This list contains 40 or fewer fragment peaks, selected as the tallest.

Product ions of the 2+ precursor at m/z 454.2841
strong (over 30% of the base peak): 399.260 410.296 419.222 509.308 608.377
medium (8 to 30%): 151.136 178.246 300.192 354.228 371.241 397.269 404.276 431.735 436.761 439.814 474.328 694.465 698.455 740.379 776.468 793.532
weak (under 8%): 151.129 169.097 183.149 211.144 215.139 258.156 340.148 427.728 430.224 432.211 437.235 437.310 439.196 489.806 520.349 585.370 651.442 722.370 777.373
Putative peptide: LPQGIVPAL
Confidence in the match: favoured
Other contenders: VPAAGLVPAL (outside chance)
Another sequence also explains some of the peaks.
Interpreted peaks for the first candidate: int(PA) 169.097, a2 183.149, b2 211.144, y3 300.192, y4 399.260, b5 509.308, b6 608.377, b8 776.468

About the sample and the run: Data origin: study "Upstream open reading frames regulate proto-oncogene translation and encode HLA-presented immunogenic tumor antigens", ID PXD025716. The sample was obtained from Homo sapiens. Conditions of this sample: material: CD34-enriched hematopoietic progenitor cells from mobilized blood; clinical group: benign (no hematological malignancy); extract: HLA class I peptides (W6/32 immunoaffinity); method: nano-LC-MS/MS, Orbitrap Fusion Lumos, CID, positive. Protease digestion: not performed. Fragmentation used: CID.